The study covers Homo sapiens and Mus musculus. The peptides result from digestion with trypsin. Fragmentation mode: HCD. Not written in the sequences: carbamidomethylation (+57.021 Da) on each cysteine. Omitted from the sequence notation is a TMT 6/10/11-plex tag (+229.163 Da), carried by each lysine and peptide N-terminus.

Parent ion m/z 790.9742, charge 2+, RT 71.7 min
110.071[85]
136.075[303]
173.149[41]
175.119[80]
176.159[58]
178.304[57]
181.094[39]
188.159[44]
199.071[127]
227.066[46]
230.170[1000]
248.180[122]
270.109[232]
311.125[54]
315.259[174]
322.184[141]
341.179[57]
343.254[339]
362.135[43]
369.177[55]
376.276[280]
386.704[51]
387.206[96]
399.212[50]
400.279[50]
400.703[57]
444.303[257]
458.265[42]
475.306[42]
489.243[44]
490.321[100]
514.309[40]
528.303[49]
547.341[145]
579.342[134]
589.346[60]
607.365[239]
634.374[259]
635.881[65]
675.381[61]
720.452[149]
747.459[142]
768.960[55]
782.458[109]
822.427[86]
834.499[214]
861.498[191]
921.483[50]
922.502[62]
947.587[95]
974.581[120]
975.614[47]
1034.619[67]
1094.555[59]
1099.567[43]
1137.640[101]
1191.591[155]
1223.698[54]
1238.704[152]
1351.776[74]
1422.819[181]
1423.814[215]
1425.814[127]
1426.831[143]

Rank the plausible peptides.
#1 LTYLNLSGNK	99%

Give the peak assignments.
136.075 (imm Y); 230.170 (tag ion); 315.259 (a1+); 343.254 (b1+); 376.276 (y1+); 444.303 (b2+); 490.321 (y2+); 547.341 (y3+); 589.346 (b3-H2O+); 607.365 (b3+); 634.374 (y4+); 720.452 (b4+); 747.459 (y5+); 782.458 (p-NH3++); 834.499 (b5+); 861.498 (y6+); 947.587 (b6+); 974.581 (y7+); 1034.619 (b7+); 1137.640 (y8+); 1238.704 (y9+)

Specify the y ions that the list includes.
y1, y2, y3, y4, y5, y6, y7, y8 and y9.